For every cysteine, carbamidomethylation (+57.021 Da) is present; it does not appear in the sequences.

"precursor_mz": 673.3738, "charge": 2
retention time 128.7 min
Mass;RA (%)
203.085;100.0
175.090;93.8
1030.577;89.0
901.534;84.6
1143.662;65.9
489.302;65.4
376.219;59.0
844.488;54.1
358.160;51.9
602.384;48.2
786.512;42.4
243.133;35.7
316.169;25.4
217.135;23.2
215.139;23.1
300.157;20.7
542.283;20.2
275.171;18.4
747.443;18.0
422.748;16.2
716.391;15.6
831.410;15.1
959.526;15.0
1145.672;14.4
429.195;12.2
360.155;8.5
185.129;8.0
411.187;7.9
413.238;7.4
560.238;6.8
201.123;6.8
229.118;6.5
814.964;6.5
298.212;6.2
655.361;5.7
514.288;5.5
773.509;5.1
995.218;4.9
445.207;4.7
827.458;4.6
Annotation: y(3)+ at 275.171, y(4)+ at 376.219, y(5)+ at 489.302, y(6)+ at 602.384, y(8)+ at 786.512, y(9)+ at 901.534, y(10)+ at 1030.577, y(11)+ at 1143.662, b(2)+ at 203.085, b(3)+ at 316.169, b(4)+ at 445.207, b(5)+ at 560.238, y(2)-NH3+ at 201.123, a(2)+ at 175.090, internal IA at 185.129, internal LT at 215.139, internal DI at 229.118, internal LE at 243.133, internal IAI at 298.212, internal DIA at 300.157, internal LED at 358.160, internal DIAI at 413.238, internal EDIA at 429.195
Interpretation: AMLEDIAILTGAK [0.99]
Formula: C59H104N14O19S
Calculated monoisotopic mass: 1344.7323 Da
Error: +0.6 ppm
Share of listed intensity explained: 79%
Backbone bonds with an ion: 8 of 12
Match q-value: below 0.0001
Protein's organism: Bdellovibrio bacteriovorus
Precursor neutral mass: 1344.733 Da
Order taken from the database: A1-M2, I6-A7, G11-K13

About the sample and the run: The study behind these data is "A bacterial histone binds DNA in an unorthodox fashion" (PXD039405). Conditions of this sample: organism: Bdellovibrio bacteriovorus; material: cells; extract: whole cell extract; method: Q Exactive, HCD, 120 min gradient. Digestion was done with trypsin. Fragmentation by HCD.